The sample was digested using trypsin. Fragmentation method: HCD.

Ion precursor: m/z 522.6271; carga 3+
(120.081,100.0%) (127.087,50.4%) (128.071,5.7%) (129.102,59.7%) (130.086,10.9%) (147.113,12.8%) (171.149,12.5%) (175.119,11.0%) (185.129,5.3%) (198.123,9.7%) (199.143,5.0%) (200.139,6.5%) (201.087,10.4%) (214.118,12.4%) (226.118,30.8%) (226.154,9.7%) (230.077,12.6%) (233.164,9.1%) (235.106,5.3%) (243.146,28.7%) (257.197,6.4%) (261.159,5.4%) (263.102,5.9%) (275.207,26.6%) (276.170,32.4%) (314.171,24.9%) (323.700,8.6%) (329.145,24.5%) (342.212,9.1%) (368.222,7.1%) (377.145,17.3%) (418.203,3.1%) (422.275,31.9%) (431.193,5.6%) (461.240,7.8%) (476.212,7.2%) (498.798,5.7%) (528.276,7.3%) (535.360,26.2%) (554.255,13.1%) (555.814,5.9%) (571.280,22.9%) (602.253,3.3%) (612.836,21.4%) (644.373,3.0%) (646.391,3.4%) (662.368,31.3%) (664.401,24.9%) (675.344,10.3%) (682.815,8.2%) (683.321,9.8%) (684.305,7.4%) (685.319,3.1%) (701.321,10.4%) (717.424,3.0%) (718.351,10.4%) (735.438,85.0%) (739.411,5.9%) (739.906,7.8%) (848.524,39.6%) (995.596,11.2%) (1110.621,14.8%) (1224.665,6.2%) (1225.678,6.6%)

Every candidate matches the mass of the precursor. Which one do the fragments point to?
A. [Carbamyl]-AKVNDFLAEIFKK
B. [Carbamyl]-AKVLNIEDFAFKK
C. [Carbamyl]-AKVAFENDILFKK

Select A ([Carbamyl]-AKVNDFLAEIFKK).

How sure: 99%
Fragment annotation:
y1: 147.113
y2: 275.207
y3: 422.275
y4: 535.360
y5: 664.401
y6: 735.438
y6++: 368.222
y7: 848.524
y8: 995.596
y9: 1110.621
y9++: 555.814
y10: 1224.665
y10++: 612.836
y11++: 662.368
b2: 243.146
b3: 342.212
b5: 571.280
b6: 718.351
y1-H2O: 129.102
y1-NH3: 130.086
y2-H2O: 257.197
y5-H2O: 646.391
y5-H2O++: 323.700
y6-H2O: 717.424
b2-NH3: 226.118
b5-NH3: 554.255
b6-NH3: 701.321
int(LA): 185.129
int(AE): 201.087
int(VN): 214.118
int(ND): 230.077
int(FL-CO): 233.164
int(DF-CO): 235.106
int(FL): 261.159
int(DF): 263.102
int(FK): 276.170
int(LAE): 314.171
int(VND): 329.145
int(NDF): 377.145
int(FLAE): 461.240
int(VNDF): 476.212
imm. F: 120.081
y10 iso1: 1225.678